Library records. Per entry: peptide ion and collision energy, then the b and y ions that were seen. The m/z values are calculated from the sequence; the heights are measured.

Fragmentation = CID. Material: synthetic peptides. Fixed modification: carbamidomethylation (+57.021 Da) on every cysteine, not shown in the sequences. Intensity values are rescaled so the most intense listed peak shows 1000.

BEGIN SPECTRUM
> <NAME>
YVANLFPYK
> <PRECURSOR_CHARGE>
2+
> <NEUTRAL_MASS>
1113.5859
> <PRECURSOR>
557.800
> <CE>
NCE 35
mass	rel_int	Annotation
263.139	245	b2
310.176	36	y2
334.176	35	b3
334.194	35	y5^2
391.216	9	y6^2
407.229	250	y3
448.219	34	b4
476.269	6	y8^2
554.297	5	y4
561.303	1	b5
667.381	62	y5
708.372	90	b6
781.424	125	y6
805.424	6	b7
852.461	1000	y7
951.530	37	y8
968.488	13	b8
END SPECTRUM

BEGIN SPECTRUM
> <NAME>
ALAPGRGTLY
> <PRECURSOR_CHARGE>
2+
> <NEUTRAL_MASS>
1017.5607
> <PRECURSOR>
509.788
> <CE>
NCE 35
mass	rel_int	Annotation
182.081	54	y1
185.128	160	b2
256.166	194	b3
295.165	24	y2
333.682	1	y6^2
353.218	8	b4
362.709	1	b8^2
382.208	1000	y7^2
396.213	4	y3
410.240	28	b5
417.727	909	y8^2
419.251	96	b9^2
453.234	8	y4
474.269	14	y9^2
566.341	14	b6
609.336	2	y5
623.362	3	b7
666.357	17	y6
724.410	37	b8
763.410	559	y7
834.447	186	y8
837.494	139	b9
947.531	2	y9
END SPECTRUM

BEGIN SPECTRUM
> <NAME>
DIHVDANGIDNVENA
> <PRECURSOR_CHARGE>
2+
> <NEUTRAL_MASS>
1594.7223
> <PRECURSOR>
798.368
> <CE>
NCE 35
mass	rel_int	Annotation
229.118	7	b2
333.140	232	y3
366.177	59	b3
383.180	12	b7^2
432.209	76	y4
465.246	92	b4
468.233	20	b9^2
525.746	21	b10^2
546.252	116	y5
580.273	125	b5
582.768	62	b11^2
632.302	507	b12^2
651.310	247	b6
661.279	413	y6
684.313	76	y13^2
696.823	307	b13^2
740.855	295	y14^2
753.845	994	b14^2
765.353	414	b7
774.363	100	y7
822.374	134	b8
831.384	186	y8
935.458	979	b9
945.427	188	y9
1016.464	96	y10
1050.485	364	b10
1131.491	78	y11
1164.528	286	b11
1230.560	36	y12
1263.596	1000	b12
1367.619	24	y13
1392.639	688	b13
END SPECTRUM